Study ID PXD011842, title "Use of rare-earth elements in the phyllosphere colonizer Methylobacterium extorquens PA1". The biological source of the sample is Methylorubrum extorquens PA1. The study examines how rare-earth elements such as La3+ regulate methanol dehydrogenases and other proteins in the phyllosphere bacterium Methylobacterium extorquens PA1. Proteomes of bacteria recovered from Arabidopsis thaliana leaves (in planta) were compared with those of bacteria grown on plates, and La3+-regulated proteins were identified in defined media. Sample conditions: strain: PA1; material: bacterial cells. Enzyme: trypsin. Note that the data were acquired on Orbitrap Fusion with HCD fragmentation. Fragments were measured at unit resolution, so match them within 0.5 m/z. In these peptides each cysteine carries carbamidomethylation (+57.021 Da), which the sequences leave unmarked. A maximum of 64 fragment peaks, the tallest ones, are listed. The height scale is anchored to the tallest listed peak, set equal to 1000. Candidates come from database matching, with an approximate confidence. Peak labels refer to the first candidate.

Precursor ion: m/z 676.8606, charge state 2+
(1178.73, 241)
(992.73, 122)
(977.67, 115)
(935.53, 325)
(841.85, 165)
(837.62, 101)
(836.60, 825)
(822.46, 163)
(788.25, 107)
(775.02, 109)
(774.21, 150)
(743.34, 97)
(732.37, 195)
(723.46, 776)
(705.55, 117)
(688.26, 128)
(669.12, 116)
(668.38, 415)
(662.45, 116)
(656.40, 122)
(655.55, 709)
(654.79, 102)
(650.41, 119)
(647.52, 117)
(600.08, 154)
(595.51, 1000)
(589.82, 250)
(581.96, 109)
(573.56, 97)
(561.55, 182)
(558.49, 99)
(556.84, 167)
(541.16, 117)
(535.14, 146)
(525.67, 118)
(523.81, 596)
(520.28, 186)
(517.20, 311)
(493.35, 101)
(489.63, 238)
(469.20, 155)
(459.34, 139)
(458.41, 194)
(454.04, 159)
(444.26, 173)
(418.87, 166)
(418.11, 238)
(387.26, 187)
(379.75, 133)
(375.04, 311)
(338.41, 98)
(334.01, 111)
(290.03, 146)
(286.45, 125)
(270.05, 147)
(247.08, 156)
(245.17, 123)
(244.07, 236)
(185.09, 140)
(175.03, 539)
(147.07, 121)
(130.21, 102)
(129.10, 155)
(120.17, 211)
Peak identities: 387.26: y(3) +LVR, 458.41: y(4) +A, 595.51: y(5) +H, 723.46: y(6) +Q, 836.60: y(7) +L, 935.53: y(8) +V, 290.03: b(2) +[+43.0058]-MD, 418.11: b(3) +Q, 517.20: b(4) +V, 147.07: a(1), 175.03: b(1) or y(1), 589.82: y(10) 2+ or b(10) 2+, 1178.73: y(10) or b(10), 837.62: y(7) 13C
Best match: [+43.0058]-MDQVLQHALVR
Confidence in the match: moderate
Measured neutral mass: 1351.707 Da